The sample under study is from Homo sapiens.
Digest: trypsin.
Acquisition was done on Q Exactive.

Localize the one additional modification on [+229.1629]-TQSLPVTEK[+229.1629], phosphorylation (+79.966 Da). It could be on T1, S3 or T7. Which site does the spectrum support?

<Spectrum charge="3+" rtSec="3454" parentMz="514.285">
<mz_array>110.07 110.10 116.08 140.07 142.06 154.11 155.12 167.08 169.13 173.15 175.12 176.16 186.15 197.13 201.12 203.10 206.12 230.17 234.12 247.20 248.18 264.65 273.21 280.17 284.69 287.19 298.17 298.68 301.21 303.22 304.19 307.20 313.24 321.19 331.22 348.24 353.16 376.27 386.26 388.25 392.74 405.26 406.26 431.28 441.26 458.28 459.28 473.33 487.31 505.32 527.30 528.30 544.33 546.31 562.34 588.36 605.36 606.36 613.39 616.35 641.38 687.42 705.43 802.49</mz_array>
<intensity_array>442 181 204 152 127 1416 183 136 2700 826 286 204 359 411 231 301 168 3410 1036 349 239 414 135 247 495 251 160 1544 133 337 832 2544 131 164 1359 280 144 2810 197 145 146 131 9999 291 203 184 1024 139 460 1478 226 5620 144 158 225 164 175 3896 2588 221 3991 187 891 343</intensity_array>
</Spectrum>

Localized to S3: [+229.1629]-TQS[+79.9663]LPVTEK[+229.1629]. The ions b1 at 331.22 and b2 at 459.28 fit S3 and not T1. Placement on S3 fits y3 at 606.36, y4 at 705.43 and y5 at 802.49; placement on T7 does not.

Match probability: 99%
Peak assignments: 528.30 b3-H3PO4 | 641.38 b4-H3PO4 | 606.36 y3 | 230.17 tag ion | 376.27 y1 | 505.32 y2 | 331.22 b1 | 459.28 b2 | 705.43 y4 | 487.31 y2-H2O | 802.49 y5 | 303.22 a1 | 431.28 a2 | 280.17 int(PVT-H2O) | 441.26 b2-H2O | 687.42 y4-H2O | 588.36 y3-H2O | 298.17 int(PVT) | 392.74 y5-H2O 2+